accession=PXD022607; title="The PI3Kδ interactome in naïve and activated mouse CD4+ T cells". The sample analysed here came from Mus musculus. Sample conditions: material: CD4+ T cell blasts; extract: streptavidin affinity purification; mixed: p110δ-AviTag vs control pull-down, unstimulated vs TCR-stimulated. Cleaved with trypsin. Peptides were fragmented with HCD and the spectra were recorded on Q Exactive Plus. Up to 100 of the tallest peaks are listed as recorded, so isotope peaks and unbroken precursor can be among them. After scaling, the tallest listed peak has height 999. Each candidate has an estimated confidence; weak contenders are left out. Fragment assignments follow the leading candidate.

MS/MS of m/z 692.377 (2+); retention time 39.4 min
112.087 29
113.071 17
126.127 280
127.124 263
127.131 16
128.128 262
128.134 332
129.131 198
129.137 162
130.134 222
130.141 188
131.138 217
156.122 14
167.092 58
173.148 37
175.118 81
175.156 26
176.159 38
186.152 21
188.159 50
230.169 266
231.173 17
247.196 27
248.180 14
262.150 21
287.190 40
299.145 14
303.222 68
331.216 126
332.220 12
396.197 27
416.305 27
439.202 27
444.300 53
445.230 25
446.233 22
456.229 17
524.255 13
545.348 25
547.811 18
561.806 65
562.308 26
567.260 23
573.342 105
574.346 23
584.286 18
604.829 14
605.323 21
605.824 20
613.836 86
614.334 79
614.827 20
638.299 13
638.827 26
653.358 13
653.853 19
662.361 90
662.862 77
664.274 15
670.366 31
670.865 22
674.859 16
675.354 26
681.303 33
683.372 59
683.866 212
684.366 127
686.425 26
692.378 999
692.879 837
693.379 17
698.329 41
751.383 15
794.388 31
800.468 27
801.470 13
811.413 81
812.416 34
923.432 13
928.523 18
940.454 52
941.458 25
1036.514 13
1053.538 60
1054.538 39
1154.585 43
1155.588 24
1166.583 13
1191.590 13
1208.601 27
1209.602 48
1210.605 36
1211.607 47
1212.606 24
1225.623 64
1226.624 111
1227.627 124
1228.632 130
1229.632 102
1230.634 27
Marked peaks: 112.087 is Imm-R-NH3 | 126.127 is reporter | 127.124 is reporter | 127.131 is reporter | 128.128 is reporter | 128.134 is reporter | 129.131 is reporter | 129.137 is reporter | 130.134 is reporter | 130.141 is reporter | 131.138 is reporter | 175.118 is y1 | 230.169 is whole tag | 231.173 is whole tag isotope | 262.150 is y2 | 303.222 is a1 | 331.216 is b1 | 332.220 is b1 isotope | 416.305 is a2 | 439.202 is y3-NH3 | 444.300 is b2 | 456.229 is y3 | 545.348 is a3 | 561.806 is b7^2 | 562.308 is b7^2 isotope | 567.260 is y4-NH3 | 573.342 is b3 | 574.346 is b3 isotope | 584.286 is y4 | 605.323 is b8^2 | 605.824 is b8^2 isotope | 681.303 is y5-NH3 | 683.372 is precursor-H2O^2 | 683.866 is precursor-NH3^2 | 684.366 is precursor-NH3^2 isotope | 686.425 is b4 | 692.378 is precursor^2 | 692.879 is precursor^2 isotope | 693.379 is precursor^2 2nd isotope | 698.329 is y5 | 794.388 is y6-NH3 | 800.468 is b5 | 801.470 is b5 isotope | 811.413 is y6 | 812.416 is y6 isotope | 923.432 is y7-NH3 | 928.523 is b6 | 940.454 is y7 | 941.458 is y7 isotope | 1036.514 is y8-NH3 | 1053.538 is y8 | 1054.538 is y8 isotope
ID: (tmt)-TLELNQH(cam)SR
Conf.: high
Lower-ranked matches: -
Modified residues: a TMT 6/10/11-plex tag on the N-terminus and carbamidomethylation on H7; Taxon: Mus musculus; Neutral mass: 1382.739 Da; Order taken from the database: none